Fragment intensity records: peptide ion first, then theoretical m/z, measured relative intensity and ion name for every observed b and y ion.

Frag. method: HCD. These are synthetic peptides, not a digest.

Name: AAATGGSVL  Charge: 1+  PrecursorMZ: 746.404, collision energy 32
143.081 44 b2
214.119 75 b3
231.170 32 y2
315.166 100 b4
318.202 9 y3
372.188 57 b5
375.224 8 y4
429.209 64 b6
432.245 18 y5
516.241 93 b7
533.293 50 y6
604.330 22 y7
615.310 40 b8

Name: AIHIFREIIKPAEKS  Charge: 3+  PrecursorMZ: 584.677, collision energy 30
106.050 9 y1
185.128 16 b2
234.145 28 y2
322.187 68 b3
330.190 4 y6^2+
363.187 6 y3
369.724 6 b6^2+
434.245 16 b7^2+
435.271 12 b4
490.787 19 b8^2+
531.277 41 y5
547.329 9 b9^2+
585.846 45 y10^2+
611.377 6 b10^2+
659.372 55 y6
659.380 55 y11^2+
695.422 4 b12^2+
715.922 88 y12^2+
759.943 12 b13^2+
772.456 8 y7
784.451 100 y13^2+
823.991 7 b14^2+
867.484 7 b7
980.568 8 b8
1093.652 10 b9

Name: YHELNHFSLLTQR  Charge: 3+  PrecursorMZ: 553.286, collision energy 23
175.119 4 y1
301.130 56 b2
303.178 2 y2
315.700 1 y5^2+
397.683 56 b6^2+
404.225 18 y3
430.172 10 b3
432.751 8 y7^2+
471.217 63 b7^2+
501.280 8 y8^2+
514.733 32 b8^2+
517.309 26 y4
558.301 7 y9^2+
571.275 16 b9^2+
614.844 15 y10^2+
627.817 9 b10^2+
630.393 23 y5
657.299 8 b5
678.341 3 b11^2+
679.365 100 y11^2+
717.425 89 y6
742.370 1 b12^2+
747.894 8 y12^2+
794.358 19 b6
864.494 20 y7

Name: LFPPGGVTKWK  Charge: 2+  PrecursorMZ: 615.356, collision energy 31
147.113 16 y1
261.160 9 b2
333.192 4 y2
436.753 24 y8^2+
485.279 100 y9^2+
775.446 6 y7
872.499 21 y8
969.552 16 y9

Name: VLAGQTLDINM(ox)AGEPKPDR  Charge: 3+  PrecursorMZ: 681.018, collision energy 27
175.119 12 y1
213.160 67 b2
284.197 16 b3
306.677 3 y5^2+
341.218 5 b4
387.199 19 y3
435.227 3 y8^2+
469.277 4 b5
508.745 3 y9^2+
565.767 11 y10^2+
570.325 3 b6
612.346 20 y5
622.309 13 y11^2+
679.822 33 y12^2+
736.364 42 y13^2+
741.389 7 y6
786.888 61 y14^2+
798.410 10 y7
798.436 10 b8
827.927 4 b16^2+
850.917 12 y15^2+
879.428 57 y16^2+
914.947 100 y17^2+
971.489 9 y18^2+
1130.526 5 y10

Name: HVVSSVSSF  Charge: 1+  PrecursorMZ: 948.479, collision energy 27
166.086 2 y1
237.135 100 b2
253.118 2 y2
336.203 78 b3
340.150 4 y3
423.235 38 b4
439.219 2 y4
510.267 43 b5
526.251 3 y5
609.336 70 b6
613.283 3 y6
696.367 49 b7
712.351 22 y7
783.400 25 b8

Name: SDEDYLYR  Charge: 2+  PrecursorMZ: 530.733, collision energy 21
175.119 19 y1
203.066 100 b2
307.668 2 y4^2+
332.109 29 b3
338.182 54 y2
429.703 13 y6^2+
447.136 27 b4
451.266 54 y3
487.217 10 y7^2+
610.199 14 b5
614.330 56 y4
723.283 11 b6
729.357 79 y5
858.399 100 y6
886.346 3 b7
973.426 10 y7

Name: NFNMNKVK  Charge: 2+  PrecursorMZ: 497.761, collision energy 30
147.113 100 y1
246.181 22 y2
262.119 55 b2
367.205 11 y6^2+
374.276 10 y3
376.162 24 b3
440.739 44 y7^2+
488.319 27 y4
619.360 35 y5
733.403 100 y6
848.408 16 b7
880.471 13 y7

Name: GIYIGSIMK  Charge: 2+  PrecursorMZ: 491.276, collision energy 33
147.113 17 y1
171.113 52 b2
278.153 30 y2
334.176 15 b3
391.237 7 y3
406.223 2 y7^2+
478.269 7 y4
535.291 87 y5
648.375 44 y6
811.438 100 y7

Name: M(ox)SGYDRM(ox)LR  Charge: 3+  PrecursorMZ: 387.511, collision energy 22
175.119 5 y1
235.075 8 b2
288.203 4 y2
296.173 19 y4^2+
353.687 42 y5^2+
435.219 42 y6^2+
463.729 99 y7^2+
507.245 100 y8^2+

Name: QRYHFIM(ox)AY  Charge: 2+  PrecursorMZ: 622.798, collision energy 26
182.081 27 y1
253.118 7 y2
293.148 3 b4^2+
366.682 15 b5^2+
400.154 21 y3
423.224 17 b6^2+
448.230 3 b3
496.742 100 b7^2+
513.238 6 y4
532.261 63 b8^2+
585.289 25 b4
732.358 21 b5
797.365 6 y6
845.442 38 b6
960.428 4 y7
992.477 4 b7
1063.514 4 b8

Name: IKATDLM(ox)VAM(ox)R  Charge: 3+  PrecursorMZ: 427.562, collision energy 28
175.119 14 y1
197.099 4 y3^2+
242.186 9 b2
246.634 9 y4^2+
320.151 9 y5^2+
321.695 5 b6^2+
322.154 15 y2
376.693 3 y6^2+
393.191 80 y3
395.212 14 b7^2+
492.260 100 y4
529.298 31 b5
584.297 12 y10^2+
639.295 20 y5
642.382 55 b6
789.417 19 b7

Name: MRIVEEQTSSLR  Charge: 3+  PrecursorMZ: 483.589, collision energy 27
175.119 12 y1
201.120 5 b3^2+
231.637 2 y4^2+
282.161 5 y5^2+
288.149 8 b2
288.203 7 y2
315.176 10 b5^2+
375.235 28 y3
379.697 13 b6^2+
401.233 12 b3
443.726 3 b7^2+
462.267 79 y4
494.250 8 b8^2+
500.301 49 b4
563.315 100 y5
629.344 76 b5
691.373 18 y6
758.387 52 b6
820.416 3 y7
886.445 25 b7